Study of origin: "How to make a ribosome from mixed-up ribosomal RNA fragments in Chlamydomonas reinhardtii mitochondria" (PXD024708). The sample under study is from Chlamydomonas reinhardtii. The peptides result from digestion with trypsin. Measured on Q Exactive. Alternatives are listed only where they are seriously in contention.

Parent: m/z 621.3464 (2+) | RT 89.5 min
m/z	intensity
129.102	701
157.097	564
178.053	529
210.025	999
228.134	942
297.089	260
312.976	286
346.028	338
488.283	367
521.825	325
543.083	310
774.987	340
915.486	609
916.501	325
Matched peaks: 488.283 y4, 915.486 y8, 157.097 b2, 228.134 b3, 129.102 a2
Top candidate: GVAVNDVVALER, 90%
Modified residues: none | Formula: C53H92N16O18 | Mass error: +0.6 ppm | Bond coverage: 4 of 11 | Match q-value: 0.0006 | Protein match: Large ribosomal subunit protein bL21m (CHLRE_09g388550v5, A0A2K3DDN8) | Position in protein: 240-251 | Taxon: Chlamydomonas reinhardtii